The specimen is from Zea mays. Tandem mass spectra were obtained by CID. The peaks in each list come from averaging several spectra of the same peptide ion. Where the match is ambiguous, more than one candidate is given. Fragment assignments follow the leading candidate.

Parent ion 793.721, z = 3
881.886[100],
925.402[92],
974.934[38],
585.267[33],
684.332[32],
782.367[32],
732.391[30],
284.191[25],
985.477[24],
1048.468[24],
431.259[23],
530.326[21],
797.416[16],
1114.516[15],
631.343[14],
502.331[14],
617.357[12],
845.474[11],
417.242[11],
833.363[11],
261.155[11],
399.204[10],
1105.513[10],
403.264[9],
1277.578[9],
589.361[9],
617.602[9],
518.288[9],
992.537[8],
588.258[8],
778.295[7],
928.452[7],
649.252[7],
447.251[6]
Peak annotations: y3 (399.20), y5 (585.27), y6 (684.33), y7 (797.42), y8 (928.45), y9 (985.48), y10 (1114.52), y11 (1277.58), y15²⁺ (833.36), y16²⁺ (881.89), y17²⁺ (925.40), y18²⁺ (974.93), y19²⁺ (1048.47), b3 (284.19), b4 (431.26), b5 (530.33), b6 (617.36), a4 (403.26), a5 (502.33), a6 (589.36), LF internal (261.16), LFVS internal (447.25), PGMEAY internal (649.25)
Possible peptides:
1) GILFVSPGMEAYEGMIVGEHSR	99%
Mods: none
Chemical formula: C105H163N27O32S2
Calculated mass: 2378.1399 Da
Cleavages seen: 13 of 21
Order not fixed by the main ion series: G1-L3, G8-A11, G18-E19, H20-R22